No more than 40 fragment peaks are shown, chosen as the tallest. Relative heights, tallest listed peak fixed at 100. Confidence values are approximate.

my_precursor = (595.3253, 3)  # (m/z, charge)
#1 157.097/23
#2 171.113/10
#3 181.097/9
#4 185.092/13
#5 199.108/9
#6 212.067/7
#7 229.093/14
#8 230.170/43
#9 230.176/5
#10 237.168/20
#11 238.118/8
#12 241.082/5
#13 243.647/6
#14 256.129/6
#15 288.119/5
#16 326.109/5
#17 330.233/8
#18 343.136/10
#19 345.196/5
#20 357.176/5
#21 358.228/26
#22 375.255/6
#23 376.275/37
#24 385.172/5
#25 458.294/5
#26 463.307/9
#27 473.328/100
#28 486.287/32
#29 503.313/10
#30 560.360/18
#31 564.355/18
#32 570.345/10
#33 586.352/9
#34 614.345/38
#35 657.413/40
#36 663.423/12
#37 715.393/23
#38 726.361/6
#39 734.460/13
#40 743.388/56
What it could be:
1. [TMT6plex]-QQQEPTGEPSPK[TMT6plex] (99%)
Modifications: a TMT 6/10/11-plex tag on the N-terminus and a TMT 6/10/11-plex tag on K12 | Matched intensity: 80% | Bond coverage: 8 of 11 | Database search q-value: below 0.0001 | Protein: High mobility group protein HMGI-C (HMGA2, P52926) | Location: 35-46 | Observed mass: 1782.954 Da | Order not shown by the fragments: P5-E8
Ion assignments:
- 376.275: y1
- 473.328: y2
- 237.168: y2^2
- 560.360: y3
- 657.413: y4
- 358.228: b1
- 486.287: b2
- 614.345: b3
- 743.388: b4
- 726.361: b4-NH3
- 330.233: a1
- 458.294: a2
- 586.352: a3
- 715.393: a4
- 157.097: internal PS-CO
- 171.113: internal PT-CO
- 181.097: internal PT-H2O
- 185.092: internal PS
- 199.108: internal PT
- 238.118: internal PTG-H2O
- 256.129: internal PTG
- 288.119: internal TGE
- 385.172: internal EPTG
- 230.170: cleaved tag

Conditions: Species of origin: Homo sapiens. The sample: run type: fraction series; material: cells; fraction: 2. The protease here was trypsin. Measured on Q Exactive HF (HCD).